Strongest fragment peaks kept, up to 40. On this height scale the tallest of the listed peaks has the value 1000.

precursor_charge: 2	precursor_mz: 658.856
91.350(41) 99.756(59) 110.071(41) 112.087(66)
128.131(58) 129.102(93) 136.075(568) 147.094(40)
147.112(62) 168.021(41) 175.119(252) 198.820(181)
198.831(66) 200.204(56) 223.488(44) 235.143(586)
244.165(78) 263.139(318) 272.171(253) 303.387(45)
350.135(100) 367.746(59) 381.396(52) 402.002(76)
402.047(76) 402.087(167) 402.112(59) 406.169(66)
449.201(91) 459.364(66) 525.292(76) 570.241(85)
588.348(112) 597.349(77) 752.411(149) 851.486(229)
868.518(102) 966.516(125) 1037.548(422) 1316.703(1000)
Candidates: {"VYADVNLNRPR": 0.90}
Mods: none
Elemental formula: C57H93N19O17
Calculated mass: 1315.6997 Da
Explained intensity: 69%
Cleavages seen: 4 of 10
Source protein: non-specific serine/threonine protein kinase (G4VR11)
Residues whose order the peaks leave open: V1-Y2, A3-D4, V5-R9
Ion assignments: 1316.703 = prec, 235.143 = a2, 136.075 = Y immonium, 1037.548 = y9-NH3, 263.139 = b2, 272.171 = y2, 175.119 = y1, 851.486 = y7-NH3, 752.411 = y6-NH3, 966.516 = y8-NH3, 350.135 = int. YAD, 449.201 = b4, 525.292 = y4-NH3, 112.087 = R-NH3 immonium

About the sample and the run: Sampled organism(s): Schistosoma mansoni. Experimental condition: material: esophageal fragment of adult worm; time: adult, 45 days after mouse infection. The protein sample was treated with trypsin for digestion. Instrument for these spectra: Q Exactive HF.